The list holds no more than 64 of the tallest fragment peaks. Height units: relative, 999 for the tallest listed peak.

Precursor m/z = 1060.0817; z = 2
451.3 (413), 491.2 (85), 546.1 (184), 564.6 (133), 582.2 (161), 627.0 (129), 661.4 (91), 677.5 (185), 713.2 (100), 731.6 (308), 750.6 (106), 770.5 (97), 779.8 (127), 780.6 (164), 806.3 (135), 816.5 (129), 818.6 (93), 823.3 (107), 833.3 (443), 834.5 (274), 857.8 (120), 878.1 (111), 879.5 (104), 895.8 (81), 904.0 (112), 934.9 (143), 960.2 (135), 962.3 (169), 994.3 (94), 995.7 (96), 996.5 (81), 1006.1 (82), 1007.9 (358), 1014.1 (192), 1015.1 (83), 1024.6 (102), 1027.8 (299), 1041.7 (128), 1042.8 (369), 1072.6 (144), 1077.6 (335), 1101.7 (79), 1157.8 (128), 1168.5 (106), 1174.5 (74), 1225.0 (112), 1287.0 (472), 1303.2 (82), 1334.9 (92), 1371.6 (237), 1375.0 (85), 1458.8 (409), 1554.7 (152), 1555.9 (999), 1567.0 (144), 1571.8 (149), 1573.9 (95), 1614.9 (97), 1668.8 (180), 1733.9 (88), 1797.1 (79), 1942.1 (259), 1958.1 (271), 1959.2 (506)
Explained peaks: y1 +K[TMTpro] (451.3), y2 +L (564.6), y3 +I (677.5), y5 +FA (895.8), y6 +F (1042.8), y7 +D (1157.8), y8 +E (1287.0), y10 +GD (1458.8), y11 +I (1571.8), b3 +[TMTpro]-NEI (661.4), b5 +GD (833.3), b6 +E (962.3), b7 +D (1077.6), b9 +FF (1371.6), b11 +AI (1555.9), b12 +L (1668.8), y4-NH3 (731.6), y11-NH3 (1554.7), b5-NH3 (816.5), b5 iso1 (834.5)
Matches: {"[TMTpro]-NEIGDEDFFAILK[TMTpro]": "99%"}
Backbone bonds with an ion: 10 of 12
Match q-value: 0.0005
Protein match: Aminopeptidase N (DEJ46_06865, A0A5P2APP7)
Position in protein: 407-419
Taxon: Streptomyces venezuelae
Measured neutral mass: 2118.149 Da

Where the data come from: Sample origin: Streptomyces venezuelae. The study asks how the response regulator MtrA controls development in Streptomyces venezuelae, whose deletion mutant is bald on R2YE but sporulates on MYM agar. Wild-type and mtrA deletion strains were grown on MYM or R2YE (without glucose) agar and compared by TMT-multiplexed proteomics. Recorded for this sample: strain: NRRL B-65442; material: mycelium from agar colonies; time: 5 days; mixed channels: wild type and mtrA deletion, each on MYM agar and R2YE agar; genome: NZ_CP018074.1. Proteins were proteolysed with trypsin. Instrument: Orbitrap Eclipse, CID. Low-resolution MS/MS; allow 0.5 m/z on fragment masses.